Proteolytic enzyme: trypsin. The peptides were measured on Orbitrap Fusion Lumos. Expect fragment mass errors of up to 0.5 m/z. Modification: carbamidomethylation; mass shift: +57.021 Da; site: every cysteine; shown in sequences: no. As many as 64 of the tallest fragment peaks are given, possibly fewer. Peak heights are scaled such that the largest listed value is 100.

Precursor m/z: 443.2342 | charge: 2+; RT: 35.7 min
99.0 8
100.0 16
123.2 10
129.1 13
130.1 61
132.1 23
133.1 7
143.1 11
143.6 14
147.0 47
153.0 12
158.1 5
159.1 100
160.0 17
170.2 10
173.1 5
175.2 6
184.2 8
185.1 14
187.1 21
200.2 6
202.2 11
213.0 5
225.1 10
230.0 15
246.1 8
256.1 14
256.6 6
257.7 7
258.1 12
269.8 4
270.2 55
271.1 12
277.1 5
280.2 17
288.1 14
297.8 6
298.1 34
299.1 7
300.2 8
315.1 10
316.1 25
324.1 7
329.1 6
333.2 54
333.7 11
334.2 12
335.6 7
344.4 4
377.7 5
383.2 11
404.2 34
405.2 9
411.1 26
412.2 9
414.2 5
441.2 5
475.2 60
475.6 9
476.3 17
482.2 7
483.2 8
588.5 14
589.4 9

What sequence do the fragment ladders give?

With m/z 443.2342 and charge 2+, the precursor has a neutral mass of 884.454 Da.

With water plus a proton (19.018) as the starting point, the y ladder from the C-terminus reads:
y1 147.0: +128.0 = K/Q
y2 333.2: +186.2 = W
y3 404.2: +71.0 = A
y4 475.2: +71.0 = A
y5 588.5: +113.3 = L/I
Taking the last y ion from MH+ leaves 297.0 = a gap that fits C(+57.02) + H (order open)

b series, reading in from the N-terminus, initial value a proton (1.007):
b2 298.1: +297.1 = a gap that fits C(+57.02) + H (order open)
b3 411.1: +113.0 = L/I
b4 482.2: +71.1 = A
Remaining mass between the last b ion and MH+ - H2O: 385.3 = an unresolved gap

Sequence with mass gaps: (297.1 Da)LAAW(K/Q). Read L as L or I.

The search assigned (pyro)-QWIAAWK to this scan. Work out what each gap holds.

297.1: (pyro)-QW, 297.111 by calculation
The whole peptide comes to 884.454 Da, against 884.454 measured.

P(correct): 99%
Peak assignments: 129.1 [y1-H2O], 147.0 [y1], 159.1 [immonium W], 270.2 [a2], 280.2 [b2-H2O], 298.1 [b2], 315.1 [y2-H2O], 316.1 [y2-NH3], 333.2 [y2], 383.2 [a3], 404.2 [y3], 405.2 [y3 isotope], 411.1 [b3], 412.2 [b3 isotope], 475.2 [y4], 482.2 [b4], 588.5 [y5]